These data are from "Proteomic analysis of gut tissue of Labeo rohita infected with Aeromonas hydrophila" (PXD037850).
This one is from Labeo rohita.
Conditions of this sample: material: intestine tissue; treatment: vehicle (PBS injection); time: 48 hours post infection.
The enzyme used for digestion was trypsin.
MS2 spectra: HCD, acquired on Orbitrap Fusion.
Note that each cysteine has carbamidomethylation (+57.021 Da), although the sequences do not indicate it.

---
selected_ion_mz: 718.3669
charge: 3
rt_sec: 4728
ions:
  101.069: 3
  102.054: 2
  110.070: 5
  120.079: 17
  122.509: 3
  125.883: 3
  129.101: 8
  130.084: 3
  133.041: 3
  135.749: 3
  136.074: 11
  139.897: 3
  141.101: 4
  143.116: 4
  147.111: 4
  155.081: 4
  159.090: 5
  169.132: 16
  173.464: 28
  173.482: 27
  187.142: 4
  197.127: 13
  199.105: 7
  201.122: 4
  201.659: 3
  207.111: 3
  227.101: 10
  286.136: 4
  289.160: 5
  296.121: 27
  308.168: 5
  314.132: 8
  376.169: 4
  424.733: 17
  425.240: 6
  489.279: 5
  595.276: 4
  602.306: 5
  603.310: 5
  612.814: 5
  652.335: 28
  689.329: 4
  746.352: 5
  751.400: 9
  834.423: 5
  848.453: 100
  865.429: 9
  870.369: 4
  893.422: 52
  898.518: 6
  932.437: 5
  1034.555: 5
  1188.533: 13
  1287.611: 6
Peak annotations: imm E at 102.054 | imm H at 110.070 | imm F at 120.079 | imm Y at 136.074 | a2 at 143.116 | internal VP-CO at 169.132 | internal VP at 197.127 | internal PE-CO at 199.105 | internal TV at 201.122 | internal PE at 227.101 | y2 at 289.160 | internal PES-H2O at 296.121 | b3 at 308.168 | internal PES at 314.132 | y7(2+) at 424.733 | y4 at 489.279 | b5 at 602.306 | y5 at 652.335 | b6 at 689.329 | b7 at 746.352 | y6 at 751.400 | y7 at 848.453 | a8 at 865.429 | b8 at 893.422 | y9 at 1034.555 | b11-H2O at 1188.533 | b12-H2O at 1287.611
Potential peptides: {"VAHFFSGFPESVPVYTVNR": 0.99}
PTMs: none
From protein: 3-ketoacyl-peroxisomal (ROHU_028456, A0A498LP08)
Position in protein: 79-97
Organism: Labeo rohita
Neutral mass: 2152.079 Da
Residues the ladder does not order: V1-H3, P9-E10, S11-V12, T16-V17, N18-R19